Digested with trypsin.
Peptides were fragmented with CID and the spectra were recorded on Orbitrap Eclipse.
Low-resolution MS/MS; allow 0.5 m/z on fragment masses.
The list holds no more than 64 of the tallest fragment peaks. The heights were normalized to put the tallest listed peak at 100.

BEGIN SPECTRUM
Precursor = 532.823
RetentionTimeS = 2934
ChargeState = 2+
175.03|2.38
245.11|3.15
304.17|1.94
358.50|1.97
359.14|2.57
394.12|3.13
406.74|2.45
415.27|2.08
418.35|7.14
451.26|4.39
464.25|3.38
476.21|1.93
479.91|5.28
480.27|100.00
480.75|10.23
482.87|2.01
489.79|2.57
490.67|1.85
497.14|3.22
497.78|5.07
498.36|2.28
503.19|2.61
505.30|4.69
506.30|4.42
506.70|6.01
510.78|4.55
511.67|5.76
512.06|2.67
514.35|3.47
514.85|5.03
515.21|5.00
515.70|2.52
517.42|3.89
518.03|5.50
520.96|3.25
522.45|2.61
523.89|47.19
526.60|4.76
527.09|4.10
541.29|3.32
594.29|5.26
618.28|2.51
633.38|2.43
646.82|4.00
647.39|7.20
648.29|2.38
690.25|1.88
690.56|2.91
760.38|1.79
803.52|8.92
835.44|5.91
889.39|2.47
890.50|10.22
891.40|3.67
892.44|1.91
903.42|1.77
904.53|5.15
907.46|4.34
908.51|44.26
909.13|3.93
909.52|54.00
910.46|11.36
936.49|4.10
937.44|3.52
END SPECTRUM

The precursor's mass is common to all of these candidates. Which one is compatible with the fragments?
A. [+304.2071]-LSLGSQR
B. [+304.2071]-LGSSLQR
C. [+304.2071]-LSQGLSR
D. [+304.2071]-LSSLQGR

C fits best. Matched b and y ions: 6 for A, 5 for B, 8 for C and 5 for D.

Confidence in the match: 98%
What each peak is:
  523.89 precursor-H2O++
  890.50 b6
  803.52 b5
  647.39 y6
  418.35 b1
  505.30 b2
  891.40 b6 isotope
  245.11 y2-NH3
  690.56 b4
  633.38 b3
  648.29 y6 isotope
  415.27 y4-NH3